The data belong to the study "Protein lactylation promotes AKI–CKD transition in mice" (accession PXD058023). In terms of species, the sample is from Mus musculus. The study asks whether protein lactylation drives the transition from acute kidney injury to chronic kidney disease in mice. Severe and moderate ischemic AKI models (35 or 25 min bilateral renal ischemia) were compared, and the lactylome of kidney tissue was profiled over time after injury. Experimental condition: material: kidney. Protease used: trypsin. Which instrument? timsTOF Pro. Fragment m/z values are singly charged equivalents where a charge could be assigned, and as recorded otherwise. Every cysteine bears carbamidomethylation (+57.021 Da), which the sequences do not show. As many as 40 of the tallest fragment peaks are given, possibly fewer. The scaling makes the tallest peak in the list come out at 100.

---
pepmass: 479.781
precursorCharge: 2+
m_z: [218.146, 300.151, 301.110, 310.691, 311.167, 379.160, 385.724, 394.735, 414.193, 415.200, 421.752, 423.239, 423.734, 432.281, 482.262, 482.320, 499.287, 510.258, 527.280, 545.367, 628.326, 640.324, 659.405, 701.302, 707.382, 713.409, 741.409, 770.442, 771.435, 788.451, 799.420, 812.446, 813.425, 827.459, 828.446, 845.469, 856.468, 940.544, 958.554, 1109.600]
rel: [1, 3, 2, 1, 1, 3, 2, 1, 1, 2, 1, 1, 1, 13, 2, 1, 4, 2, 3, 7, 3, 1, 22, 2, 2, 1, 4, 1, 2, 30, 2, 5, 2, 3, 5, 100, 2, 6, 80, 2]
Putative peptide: LGENLK[hydroxyisobutyryl]AK - 0.90
Monoisotopic mass: 957.5495 Da; Intensity explained: 88%; Cleavages seen: 7 of 7; Source protein: Isocitrate dehydrogenase [NADP] cytoplasmic (Idh1, O88844); Position in protein: 401-408; Organism: Mus musculus; Precursor neutral mass: 957.547 Da
Annotated peaks:
m/z 218.146: y2
m/z 300.151: b3
m/z 385.724: y6-H2O^2
m/z 394.735: y6^2
m/z 414.193: b4
m/z 423.239: y7^2
m/z 432.281: y3
m/z 499.287: a5
m/z 510.258: b5-NH3
m/z 527.280: b5
m/z 545.367: y4
m/z 659.405: y5
m/z 741.409: b6
m/z 770.442: y6-H2O
m/z 771.435: y6-NH3
m/z 788.451: y6
m/z 812.446: b7
m/z 827.459: y7-H2O
m/z 828.446: y7-NH3
m/z 845.469: y7
m/z 958.554: p